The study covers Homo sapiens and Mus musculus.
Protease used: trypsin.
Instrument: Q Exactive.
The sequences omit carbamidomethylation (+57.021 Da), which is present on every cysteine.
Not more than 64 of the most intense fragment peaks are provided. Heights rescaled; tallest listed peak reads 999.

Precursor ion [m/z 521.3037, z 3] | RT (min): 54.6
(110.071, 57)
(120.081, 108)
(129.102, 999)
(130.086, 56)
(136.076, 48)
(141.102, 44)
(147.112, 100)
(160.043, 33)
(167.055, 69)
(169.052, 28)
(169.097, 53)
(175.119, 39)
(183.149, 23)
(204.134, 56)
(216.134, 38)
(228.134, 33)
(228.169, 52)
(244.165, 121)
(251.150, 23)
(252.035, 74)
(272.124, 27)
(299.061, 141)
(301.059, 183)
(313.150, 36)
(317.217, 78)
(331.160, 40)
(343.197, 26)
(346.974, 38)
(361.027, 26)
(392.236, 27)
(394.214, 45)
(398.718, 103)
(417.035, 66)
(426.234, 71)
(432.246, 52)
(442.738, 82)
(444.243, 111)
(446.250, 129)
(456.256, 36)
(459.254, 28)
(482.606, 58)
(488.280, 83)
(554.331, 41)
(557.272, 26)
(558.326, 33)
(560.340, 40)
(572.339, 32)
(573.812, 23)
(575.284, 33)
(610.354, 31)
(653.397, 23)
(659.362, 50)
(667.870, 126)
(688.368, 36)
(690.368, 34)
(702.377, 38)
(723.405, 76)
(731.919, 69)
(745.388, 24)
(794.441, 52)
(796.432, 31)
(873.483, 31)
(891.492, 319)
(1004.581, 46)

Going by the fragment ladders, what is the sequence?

The precursor's neutral mass is 1560.889 Da, given m/z 521.3037 and charge 3+.

y series, read from the C-terminus, beginning at water plus a proton (19.018):
y1 147.112: +128.094 = K
y2 204.134: +57.022 = G
y3 317.217: +113.083 = L/I
y4 432.246: +115.029 = D
y5 560.340: +128.094 = K
y6 723.405: +163.065 = Y
y7 794.441: +71.036 = A
y8 891.492: +97.051 = P
y9 1004.581: +113.089 = L/I
Last y ion to whole peptide (MH+): 557.32 = residues not identified by this step

b series (read from the N-terminus; start 1.007, a proton):
b2 228.169: +227.162 = perhaps K + V (order unknown)
b3 343.197: +115.028 = D
b5 558.326: +215.129 = perhaps K + S (order unknown)

Together the steps give [227.162 Da]D[215.129 Da]LPAYKDLGK, with each open stretch written as its mass. L stands for leucine or isoleucine, which have the same mass.

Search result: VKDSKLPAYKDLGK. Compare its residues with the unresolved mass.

VK weighs 227.163, for the gap of 227.162.
SK weighs 215.127, for the gap of 215.129.
Calculated mass 1560.888 Da; observed 1560.889 Da.

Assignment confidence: 99%
Marked peaks: 129.10 [y1-H2O], 130.09 [y1-NH3], 136.08 [Y immonium], 147.11 [y1], 204.13 [y2], 228.17 [b2], 313.15 [int KDS-H2O], 317.22 [y3], 331.16 [int KDS], 343.20 [b3], 432.25 [y4], 444.24 [int DSKL], 446.25 [y8^2], 459.25 [int KDSK], 488.28 [y13^3], 558.33 [b5], 560.34 [y5], 575.28 [int PAYKD], 610.35 [y11^2], 653.40 [b6-H2O], 659.36 [y12-NH3^2], 667.87 [y12^2], 688.37 [int PAYKDL], 723.41 [y6], 731.92 [y13^2], 794.44 [y7], 873.48 [y8-H2O], 891.49 [y8], 1004.58 [y9]